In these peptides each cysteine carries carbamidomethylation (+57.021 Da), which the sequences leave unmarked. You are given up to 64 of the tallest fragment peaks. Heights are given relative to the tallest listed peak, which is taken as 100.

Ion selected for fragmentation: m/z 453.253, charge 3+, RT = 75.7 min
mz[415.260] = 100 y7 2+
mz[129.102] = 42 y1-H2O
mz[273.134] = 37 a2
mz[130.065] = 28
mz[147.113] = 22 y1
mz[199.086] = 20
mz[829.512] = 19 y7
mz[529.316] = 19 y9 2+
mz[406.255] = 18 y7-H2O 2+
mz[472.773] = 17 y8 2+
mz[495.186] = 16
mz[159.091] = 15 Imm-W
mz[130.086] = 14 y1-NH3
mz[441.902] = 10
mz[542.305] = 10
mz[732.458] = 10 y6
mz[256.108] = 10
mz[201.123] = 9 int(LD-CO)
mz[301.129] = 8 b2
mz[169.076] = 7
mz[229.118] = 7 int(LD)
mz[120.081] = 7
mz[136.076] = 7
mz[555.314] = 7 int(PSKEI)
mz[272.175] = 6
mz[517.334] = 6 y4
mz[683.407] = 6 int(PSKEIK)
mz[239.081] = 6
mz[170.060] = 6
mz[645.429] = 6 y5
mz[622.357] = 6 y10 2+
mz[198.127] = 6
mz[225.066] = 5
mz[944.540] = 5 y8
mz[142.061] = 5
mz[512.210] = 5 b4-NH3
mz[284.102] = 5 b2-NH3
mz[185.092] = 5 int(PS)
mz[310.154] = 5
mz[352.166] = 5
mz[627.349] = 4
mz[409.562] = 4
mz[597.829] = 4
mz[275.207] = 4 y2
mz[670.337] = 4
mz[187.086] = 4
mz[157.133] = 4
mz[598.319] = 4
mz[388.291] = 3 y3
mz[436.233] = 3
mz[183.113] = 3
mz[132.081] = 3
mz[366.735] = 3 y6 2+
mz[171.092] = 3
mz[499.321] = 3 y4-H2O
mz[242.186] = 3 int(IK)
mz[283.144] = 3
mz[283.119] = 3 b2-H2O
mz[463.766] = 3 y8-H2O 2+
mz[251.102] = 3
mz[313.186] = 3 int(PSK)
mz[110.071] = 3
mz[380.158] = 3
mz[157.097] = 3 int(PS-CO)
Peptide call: NWLDPSKEIKK
Confidence: 0.99
Share of listed intensity explained: 66% | Bond coverage: 10 of 10 | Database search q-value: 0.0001

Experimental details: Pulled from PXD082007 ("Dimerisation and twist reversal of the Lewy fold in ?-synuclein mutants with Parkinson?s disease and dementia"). This sample is of Homo sapiens origin. Digestion was done with trypsin. Fragmentation by HCD.